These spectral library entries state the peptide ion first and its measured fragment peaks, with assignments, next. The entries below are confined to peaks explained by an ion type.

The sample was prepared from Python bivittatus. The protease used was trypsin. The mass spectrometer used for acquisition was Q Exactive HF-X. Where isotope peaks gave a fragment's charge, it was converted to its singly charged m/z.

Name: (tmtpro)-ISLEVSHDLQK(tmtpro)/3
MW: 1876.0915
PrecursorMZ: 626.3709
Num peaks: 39
110.072 100 immonium H
197.103 6 int SH-CO
201.123 6 int SL
225.098 13 int SH
253.093 19 int HD
305.215 19 whole tag
322.115 4 int SHD-H2O
330.166 3 int SLE
340.125 16 int SHD
390.304 8 a1
418.299 24 b1
439.193 3 int VSHD
451.320 39 y1
487.320 4 b2-H2O
505.331 20 b2
561.369 4 y2-H2O
562.352 12 y2-NH3
579.379 24 y2
590.420 4 a3
600.404 4 b3-H2O
618.415 23 b3
649.868 3 b9++
692.463 28 y3
719.462 8 a4
747.457 70 b4
807.490 27 y4
818.530 4 a5
846.526 29 b5
905.561 3 a6
915.548 16 b6-H2O
933.558 28 b6
944.548 14 y5
1031.582 8 y6
1042.622 3 a7
1052.607 4 b7-H2O
1070.616 4 b7
1167.633 5 b8-H2O
1185.644 44 b8
1877.091 7 precursor
How sure: 99%